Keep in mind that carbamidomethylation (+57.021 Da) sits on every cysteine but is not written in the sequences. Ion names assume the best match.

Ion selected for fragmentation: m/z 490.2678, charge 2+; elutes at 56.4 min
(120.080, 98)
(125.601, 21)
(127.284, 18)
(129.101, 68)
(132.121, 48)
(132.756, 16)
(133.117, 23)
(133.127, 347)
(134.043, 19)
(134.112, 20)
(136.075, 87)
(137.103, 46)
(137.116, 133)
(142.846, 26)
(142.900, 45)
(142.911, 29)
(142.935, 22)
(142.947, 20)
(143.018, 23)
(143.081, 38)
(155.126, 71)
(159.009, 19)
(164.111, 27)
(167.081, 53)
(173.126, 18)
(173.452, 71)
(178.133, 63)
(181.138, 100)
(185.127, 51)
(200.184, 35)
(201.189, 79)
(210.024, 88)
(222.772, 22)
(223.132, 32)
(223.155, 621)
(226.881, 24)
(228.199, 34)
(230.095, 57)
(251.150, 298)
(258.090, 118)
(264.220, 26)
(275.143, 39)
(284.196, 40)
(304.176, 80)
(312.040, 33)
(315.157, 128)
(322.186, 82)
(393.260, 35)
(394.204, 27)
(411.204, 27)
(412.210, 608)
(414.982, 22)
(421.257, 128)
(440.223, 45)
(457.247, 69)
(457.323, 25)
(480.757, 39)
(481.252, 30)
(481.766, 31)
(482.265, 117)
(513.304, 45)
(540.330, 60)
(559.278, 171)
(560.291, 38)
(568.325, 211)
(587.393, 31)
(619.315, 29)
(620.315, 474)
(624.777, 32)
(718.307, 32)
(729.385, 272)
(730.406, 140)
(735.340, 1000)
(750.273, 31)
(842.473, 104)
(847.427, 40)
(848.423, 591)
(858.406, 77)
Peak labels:
| m/z | ion |
|---|---|
| 120.080 | imm. F |
| 137.116 | y1-18 |
| 155.126 | y1 |
| 223.155 | a2 |
| 251.150 | b2 |
| 284.196 | internal-IAV |
| 304.176 | b3-18 |
| 315.157 | y2 |
| 322.186 | b3 |
| 393.260 | a4 |
| 412.210 | y3 |
| 421.257 | b4 |
| 540.330 | a5 |
| 559.278 | y4 |
| 568.325 | b5 |
| 729.385 | y6 |
| 842.473 | y7 |
Candidate: HIAVFPCK[+8.0142] [99%]
Modified residues: a heavy SILAC label on K8; Explained intensity: 39%; Cleavages seen: 7 of 7; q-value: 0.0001; Source protein: Eukaryotic translation initiation factor 5B (EIF5B, O60841); Observed mass: 978.521 Da; Residues whose order the peaks leave open: none

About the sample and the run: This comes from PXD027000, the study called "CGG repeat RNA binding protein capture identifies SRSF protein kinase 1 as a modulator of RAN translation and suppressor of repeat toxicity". organism=Homo sapiens. Sample details: strain: HEK293T; material: cells; extract: FLAG pull-down of PP7-tagged RNA. The proteins had been digested by trypsin. Spectra were recorded on Orbitrap Fusion using HCD fragmentation.